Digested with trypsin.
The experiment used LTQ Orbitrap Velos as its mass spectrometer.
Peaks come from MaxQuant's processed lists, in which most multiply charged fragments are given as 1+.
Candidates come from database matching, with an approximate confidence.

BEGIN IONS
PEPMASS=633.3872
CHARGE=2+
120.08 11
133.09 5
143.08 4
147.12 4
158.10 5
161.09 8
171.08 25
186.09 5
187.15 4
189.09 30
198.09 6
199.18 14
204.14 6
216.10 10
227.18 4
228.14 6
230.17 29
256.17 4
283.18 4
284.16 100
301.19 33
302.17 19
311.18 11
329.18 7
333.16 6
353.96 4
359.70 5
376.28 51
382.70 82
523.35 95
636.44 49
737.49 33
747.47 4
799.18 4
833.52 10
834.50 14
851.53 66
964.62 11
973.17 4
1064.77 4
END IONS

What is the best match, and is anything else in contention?
STLINTLFK(+229.16)
Est. probability: 0.99

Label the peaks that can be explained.
120.08 = immonium F | 161.09 = a2 | 171.08 = b2-H2O | 189.09 = b2 | 198.09 = internal NT-H2O | 199.18 = internal LI-CO | 216.10 = internal NT | 227.18 = internal LI | 228.14 = internal IN | 230.17 = whole tag | 284.16 = b3-H2O | 302.17 = b3 | 376.28 = y1 | 523.35 = y2 | 636.44 = y3 | 737.49 = y4 | 833.52 = y5-H2O | 834.50 = y5-NH3 | 851.53 = y5 | 964.62 = y6